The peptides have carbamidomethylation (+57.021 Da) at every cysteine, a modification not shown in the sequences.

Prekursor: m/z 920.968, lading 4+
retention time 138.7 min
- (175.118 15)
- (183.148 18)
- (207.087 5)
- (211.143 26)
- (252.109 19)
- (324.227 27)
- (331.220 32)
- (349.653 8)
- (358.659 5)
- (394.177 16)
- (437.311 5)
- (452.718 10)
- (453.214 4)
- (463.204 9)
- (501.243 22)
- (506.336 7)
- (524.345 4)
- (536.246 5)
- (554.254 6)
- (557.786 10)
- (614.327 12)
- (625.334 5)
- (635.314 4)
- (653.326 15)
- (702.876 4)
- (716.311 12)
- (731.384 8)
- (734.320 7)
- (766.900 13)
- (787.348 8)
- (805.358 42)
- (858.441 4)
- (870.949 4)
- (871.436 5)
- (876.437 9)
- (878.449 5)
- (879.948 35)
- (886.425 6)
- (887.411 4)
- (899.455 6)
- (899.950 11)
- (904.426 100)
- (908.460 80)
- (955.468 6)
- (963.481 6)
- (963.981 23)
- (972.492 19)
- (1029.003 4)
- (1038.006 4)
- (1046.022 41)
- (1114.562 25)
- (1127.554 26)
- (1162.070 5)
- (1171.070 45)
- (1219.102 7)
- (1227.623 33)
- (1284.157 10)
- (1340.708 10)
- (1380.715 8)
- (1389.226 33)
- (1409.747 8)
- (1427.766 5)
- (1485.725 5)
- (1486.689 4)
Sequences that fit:
1) HNPGGPSSAVPLLLSYFQGPEAGPVHLFTTYDRR (prob. 0.99)
Chemical formula: C168H250N46O48
Explained intensity: 89%
Bonds covered: 19 of 33
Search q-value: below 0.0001
From protein: Retinol-binding protein 3 (RBP3, P10745)
Position in protein: 480-513
Residues whose order the peaks leave open: H1-N2, P3-G5, P6-S8, P20-E21, P24-D32
What each peak is: 175.12 [y1+]; 183.15 [internal PL-CO]; 211.14 [internal PL]; 252.11 [b2+]; 324.23 [internal PLL]; 331.22 [y2+]; 358.66 [b8-H2O++]; 394.18 [b9-H2O++]; 437.31 [internal PLLL]; 452.72 [b10++]; 463.20 [b5+]; 501.24 [b11++]; 524.35 [internal PLLLS]; 536.25 [internal TYDR]; 557.79 [b12++]; 614.33 [b13++]; 702.88 [y11++]; 716.31 [b8-H2O+]; 731.38 [y12++]; 734.32 [b8+]; 766.90 [y13++]; 787.35 [b9-H2O+]; 805.36 [b9+]; 870.95 [y15-H2O++]; 871.44 [y15-NH3++]; 876.44 [a10+]; 879.95 [y15++]; 899.46 [y16-H2O++]; 899.95 [y16-NH3++]; 904.43 [b10+]; 908.46 [y16++]; 963.48 [y17-H2O++]; 963.98 [y17-NH3++]; 972.49 [y17++]; 1046.02 [y18++]; 1114.56 [b12+]; 1127.55 [y19++]; 1162.07 [y20-H2O++]; 1171.07 [y20++]; 1219.10 [y21-NH3++]; 1227.62 [y21++]; 1284.16 [y22++]; 1380.72 [y24-NH3++]; 1389.23 [y24++]; 1409.75 [b15-H2O+]; 1427.77 [b15+]

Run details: organism=Homo sapiens. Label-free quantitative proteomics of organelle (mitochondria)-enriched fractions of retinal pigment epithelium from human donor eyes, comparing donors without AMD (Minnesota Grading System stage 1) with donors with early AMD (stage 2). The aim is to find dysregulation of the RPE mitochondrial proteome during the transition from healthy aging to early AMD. The peptides result from digestion with trypsin. Acquired on Orbitrap Fusion Lumos.